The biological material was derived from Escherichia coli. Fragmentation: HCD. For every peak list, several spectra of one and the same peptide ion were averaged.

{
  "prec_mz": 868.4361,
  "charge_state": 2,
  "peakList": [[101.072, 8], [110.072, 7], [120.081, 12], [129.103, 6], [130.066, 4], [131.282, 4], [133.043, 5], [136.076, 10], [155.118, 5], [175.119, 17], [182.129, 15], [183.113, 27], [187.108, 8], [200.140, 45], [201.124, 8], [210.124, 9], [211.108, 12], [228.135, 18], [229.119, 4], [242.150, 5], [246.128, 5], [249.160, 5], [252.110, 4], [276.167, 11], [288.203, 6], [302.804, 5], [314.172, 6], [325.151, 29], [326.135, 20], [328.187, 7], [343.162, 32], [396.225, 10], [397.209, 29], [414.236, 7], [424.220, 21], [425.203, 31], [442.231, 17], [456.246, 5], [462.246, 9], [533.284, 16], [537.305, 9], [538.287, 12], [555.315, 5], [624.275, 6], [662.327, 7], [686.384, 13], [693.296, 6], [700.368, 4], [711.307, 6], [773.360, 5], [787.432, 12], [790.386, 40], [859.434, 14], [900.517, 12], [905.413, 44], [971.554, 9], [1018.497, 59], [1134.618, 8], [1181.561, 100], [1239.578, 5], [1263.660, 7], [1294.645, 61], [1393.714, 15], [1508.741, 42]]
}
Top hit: QVDVLYLDQEAWTR
Confidence in the match: near certain
Molecular formula: C78H118N20O25
Theoretical neutral mass: 1734.8577 Da
Explained intensity: 75%
Ions assigned: [(101.07, "a1"), (136.08, "immonium Y"), (175.12, "y1"), (200.14, "a2"), (201.12, "int(LD-CO)"), (210.12, "b2-H2O"), (211.11, "b2-NH3"), (228.14, "b2"), (229.12, "int(LD)"), (276.17, "y2"), (314.17, "int(VDV)"), (325.15, "b3-H2O"), (326.14, "b3-NH3"), (328.19, "int(DVL)"), (343.16, "b3"), (414.24, "a4"), (424.22, "b4-H2O"), (425.20, "b4-NH3"), (442.23, "b4"), (462.25, "y3"), (533.28, "y4"), (537.31, "b5-H2O"), (538.29, "b5-NH3"), (555.32, "b5"), (662.33, "y5"), (700.37, "b6-H2O"), (773.36, "y6-NH3"), (790.39, "y6"), (859.43, "parent-H2O++"), (905.41, "y7"), (1018.50, "y8"), (1181.56, "y9"), (1294.65, "y10"), (1393.71, "y11"), (1508.74, "y12")]